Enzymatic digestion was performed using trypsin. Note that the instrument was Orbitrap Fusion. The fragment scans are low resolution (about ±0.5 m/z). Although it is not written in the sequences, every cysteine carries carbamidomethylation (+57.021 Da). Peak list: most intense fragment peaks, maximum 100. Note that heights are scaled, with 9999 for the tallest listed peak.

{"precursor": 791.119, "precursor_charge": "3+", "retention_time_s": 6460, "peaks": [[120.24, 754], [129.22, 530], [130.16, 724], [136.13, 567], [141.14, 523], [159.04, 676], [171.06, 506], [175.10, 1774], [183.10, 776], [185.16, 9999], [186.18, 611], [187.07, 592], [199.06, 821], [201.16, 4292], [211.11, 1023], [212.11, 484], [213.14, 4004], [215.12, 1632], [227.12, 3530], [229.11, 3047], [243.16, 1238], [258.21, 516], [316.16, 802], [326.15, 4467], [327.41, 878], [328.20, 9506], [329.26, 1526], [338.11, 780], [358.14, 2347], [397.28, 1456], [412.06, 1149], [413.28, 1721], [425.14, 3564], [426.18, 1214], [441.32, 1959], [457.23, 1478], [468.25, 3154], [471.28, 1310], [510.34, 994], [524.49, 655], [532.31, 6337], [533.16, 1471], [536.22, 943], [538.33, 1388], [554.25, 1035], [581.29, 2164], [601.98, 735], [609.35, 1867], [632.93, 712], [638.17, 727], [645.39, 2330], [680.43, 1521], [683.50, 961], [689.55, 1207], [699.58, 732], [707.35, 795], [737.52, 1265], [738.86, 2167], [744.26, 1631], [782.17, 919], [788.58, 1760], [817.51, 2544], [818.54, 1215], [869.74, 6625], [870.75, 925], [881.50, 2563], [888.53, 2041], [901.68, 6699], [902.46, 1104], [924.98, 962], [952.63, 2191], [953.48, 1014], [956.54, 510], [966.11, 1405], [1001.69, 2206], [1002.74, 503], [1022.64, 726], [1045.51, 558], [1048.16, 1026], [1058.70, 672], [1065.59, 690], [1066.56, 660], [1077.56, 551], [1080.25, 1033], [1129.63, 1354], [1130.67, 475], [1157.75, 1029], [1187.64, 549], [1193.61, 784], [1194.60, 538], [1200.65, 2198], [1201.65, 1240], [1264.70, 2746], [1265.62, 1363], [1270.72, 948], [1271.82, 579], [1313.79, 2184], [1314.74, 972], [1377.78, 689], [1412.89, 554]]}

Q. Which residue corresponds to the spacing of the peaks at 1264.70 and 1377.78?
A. The spacing of 113.08 matches leucine or isoleucine (L/I), whose residue mass is 113.08.

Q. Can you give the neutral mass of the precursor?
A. 2370.335 Da, from (m/z − 1.00728) × 3.

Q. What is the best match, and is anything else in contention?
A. LVDIEPEVVIAQLAHVIPIM(ox)R, 0.99

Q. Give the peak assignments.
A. 175.10 y1, 532.31 y4, 645.39 y5, 881.50 y7, 952.63 y8, 1065.59 y9, 1193.61 y10, 1264.70 y11, 632.93 y11 2+, 1377.78 y12, 689.55 y12 2+, 738.86 y13 2+, 788.58 y14 2+, 901.68 y16 2+, 966.11 y17 2+, 1022.64 y18 2+, 1080.25 y19 2+, 1129.63 y20 2+, 213.14 b2, 328.20 b3, 441.32 b4, 554.25 b10 2+, 185.16 a2, 413.28 a4, 533.16 y4 iso1, 953.48 y8 iso1, 1194.60 y10 iso1, 1265.62 y11 iso1

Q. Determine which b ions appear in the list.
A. b2, b3, b4 and b10.

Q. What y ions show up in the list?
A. y1, y4, y5, y7, y8, y9, y10, y11, y12, y13, y14, y16, y17, y18, y19 and y20.